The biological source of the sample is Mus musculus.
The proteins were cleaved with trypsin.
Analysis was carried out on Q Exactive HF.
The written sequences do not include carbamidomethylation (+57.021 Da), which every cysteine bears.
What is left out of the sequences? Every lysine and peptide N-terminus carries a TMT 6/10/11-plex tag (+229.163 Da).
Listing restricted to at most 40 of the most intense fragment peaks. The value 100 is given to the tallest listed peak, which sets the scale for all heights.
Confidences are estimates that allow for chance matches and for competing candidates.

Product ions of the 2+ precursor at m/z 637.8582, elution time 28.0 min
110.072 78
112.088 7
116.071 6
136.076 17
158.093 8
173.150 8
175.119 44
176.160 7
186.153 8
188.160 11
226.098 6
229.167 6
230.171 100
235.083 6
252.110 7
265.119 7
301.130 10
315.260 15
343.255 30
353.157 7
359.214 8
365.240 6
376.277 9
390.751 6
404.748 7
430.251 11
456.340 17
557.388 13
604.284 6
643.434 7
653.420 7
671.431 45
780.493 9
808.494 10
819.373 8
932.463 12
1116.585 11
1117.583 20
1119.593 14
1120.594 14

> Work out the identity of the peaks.
175.119	y1
604.284	y4
819.373	y6
932.463	y7
343.255	b1
456.340	b2
557.388	b3
671.431	b4
808.494	b5
404.748	b5^2+
158.093	y1-17
653.420	b4-18
315.260	a1
643.434	a4
780.493	a5
252.110	int(NH)
301.130	int(HY)
353.157	int(TNH)
110.072	H immonium
112.088	R-17 immonium
136.076	Y immonium
230.171	cleaved tag

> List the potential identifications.
1. LLTNHYER - very high, 99%